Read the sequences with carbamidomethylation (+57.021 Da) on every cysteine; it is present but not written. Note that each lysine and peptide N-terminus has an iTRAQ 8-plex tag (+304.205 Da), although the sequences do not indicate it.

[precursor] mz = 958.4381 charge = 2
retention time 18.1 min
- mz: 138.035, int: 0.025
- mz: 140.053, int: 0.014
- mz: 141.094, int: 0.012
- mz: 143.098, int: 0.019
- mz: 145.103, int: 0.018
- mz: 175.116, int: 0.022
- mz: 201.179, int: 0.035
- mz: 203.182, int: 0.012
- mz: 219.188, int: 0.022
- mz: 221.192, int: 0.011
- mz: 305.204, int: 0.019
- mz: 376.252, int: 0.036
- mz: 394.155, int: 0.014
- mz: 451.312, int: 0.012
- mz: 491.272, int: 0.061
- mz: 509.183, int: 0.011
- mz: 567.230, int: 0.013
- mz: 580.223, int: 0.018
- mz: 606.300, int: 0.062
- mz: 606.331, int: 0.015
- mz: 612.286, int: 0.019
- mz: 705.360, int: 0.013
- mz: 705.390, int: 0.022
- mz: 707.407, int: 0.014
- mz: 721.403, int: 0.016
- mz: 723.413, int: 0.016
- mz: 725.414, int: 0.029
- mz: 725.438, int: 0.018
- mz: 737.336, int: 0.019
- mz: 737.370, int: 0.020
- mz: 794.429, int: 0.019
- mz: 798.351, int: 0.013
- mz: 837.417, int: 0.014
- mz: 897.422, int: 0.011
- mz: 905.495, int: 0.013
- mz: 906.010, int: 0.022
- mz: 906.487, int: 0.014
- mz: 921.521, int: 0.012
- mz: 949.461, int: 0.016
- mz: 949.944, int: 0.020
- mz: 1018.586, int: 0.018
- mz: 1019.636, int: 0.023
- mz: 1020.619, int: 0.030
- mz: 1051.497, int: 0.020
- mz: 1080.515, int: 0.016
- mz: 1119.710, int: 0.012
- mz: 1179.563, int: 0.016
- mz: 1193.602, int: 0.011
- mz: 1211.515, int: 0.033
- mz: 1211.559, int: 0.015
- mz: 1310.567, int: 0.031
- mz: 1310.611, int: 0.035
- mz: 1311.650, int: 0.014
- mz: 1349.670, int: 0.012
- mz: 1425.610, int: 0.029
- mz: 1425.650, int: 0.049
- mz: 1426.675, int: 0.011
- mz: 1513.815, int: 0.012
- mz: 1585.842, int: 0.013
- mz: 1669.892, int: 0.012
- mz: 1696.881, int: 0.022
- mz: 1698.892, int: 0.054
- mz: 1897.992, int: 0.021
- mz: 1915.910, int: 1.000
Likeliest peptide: ADDVCSQVGLCTMR
P(correct): 0.99
Alternative assignments: none
Molecular formula: C69[13C]7H130N23[15N]O27S3
Theoretical neutral mass: 1914.8905 Da
Error: -15.0 ppm
Explained intensity: 18%
Cleavages seen: 9 of 13
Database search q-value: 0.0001
Residues the ladder does not order: S6-Q7, G9-L10, C11-M13
Marked peaks:
- mz: 138.035, int: 0.025 (n/a)
- mz: 140.053, int: 0.014 (n/a)
- mz: 141.094, int: 0.012 (n/a)
- mz: 143.098, int: 0.019 (n/a)
- mz: 145.103, int: 0.018 (n/a)
- mz: 175.116, int: 0.022 (y1)
- mz: 201.179, int: 0.035 (n/a)
- mz: 203.182, int: 0.012 (n/a)
- mz: 219.188, int: 0.022 (n/a)
- mz: 221.192, int: 0.011 (n/a)
- mz: 305.204, int: 0.019 (n/a)
- mz: 376.252, int: 0.036 (b1)
- mz: 394.155, int: 0.014 (n/a)
- mz: 451.312, int: 0.012 (n/a)
- mz: 491.272, int: 0.061 (b2)
- mz: 509.183, int: 0.011 (n/a)
- mz: 567.230, int: 0.013 (y4)
- mz: 580.223, int: 0.018 (n/a)
- mz: 606.300, int: 0.062 (b3)
- mz: 606.331, int: 0.015 (n/a)
- mz: 612.286, int: 0.019 (n/a)
- mz: 705.360, int: 0.013 (b4)
- mz: 705.390, int: 0.022 (n/a)
- mz: 707.407, int: 0.014 (n/a)
- mz: 721.403, int: 0.016 (n/a)
- mz: 723.413, int: 0.016 (n/a)
- mz: 725.414, int: 0.029 (n/a)
- mz: 725.438, int: 0.018 (n/a)
- mz: 737.336, int: 0.019 (y6)
- mz: 737.370, int: 0.020 (n/a)
- mz: 794.429, int: 0.019 (n/a)
- mz: 798.351, int: 0.013 (n/a)
- mz: 837.417, int: 0.014 (n/a)
- mz: 897.422, int: 0.011 (n/a)
- mz: 905.495, int: 0.013 (n/a)
- mz: 906.010, int: 0.022 (n/a)
- mz: 906.487, int: 0.014 (n/a)
- mz: 921.521, int: 0.012 (n/a)
- mz: 949.461, int: 0.016 (p-18^2+)
- mz: 949.944, int: 0.020 (p-17^2+)
- mz: 1018.586, int: 0.018 (n/a)
- mz: 1019.636, int: 0.023 (n/a)
- mz: 1020.619, int: 0.030 (n/a)
- mz: 1051.497, int: 0.020 (y9)
- mz: 1080.515, int: 0.016 (b7)
- mz: 1119.710, int: 0.012 (n/a)
- mz: 1179.563, int: 0.016 (b8)
- mz: 1193.602, int: 0.011 (n/a)
- mz: 1211.515, int: 0.033 (y10)
- mz: 1211.559, int: 0.015 (n/a)
- mz: 1310.567, int: 0.031 (n/a)
- mz: 1310.611, int: 0.035 (y11)
- mz: 1311.650, int: 0.014 (n/a)
- mz: 1349.670, int: 0.012 (b10)
- mz: 1425.610, int: 0.029 (y12)
- mz: 1425.650, int: 0.049 (n/a)
- mz: 1426.675, int: 0.011 (n/a)
- mz: 1513.815, int: 0.012 (n/a)
- mz: 1585.842, int: 0.013 (n/a)
- mz: 1669.892, int: 0.012 (n/a)
- mz: 1696.881, int: 0.022 (n/a)
- mz: 1698.892, int: 0.054 (n/a)
- mz: 1897.992, int: 0.021 (n/a)
- mz: 1915.910, int: 1.000 (n/a)

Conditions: Organism(s): Arachis hypogaea. Recorded for this sample: run type: fraction series; material: shell; extract: high-pH reversed-phase peptide fraction; itraq channels: mixed treatment conditions. The sample was digested using trypsin. Instrument | TripleTOF 5600.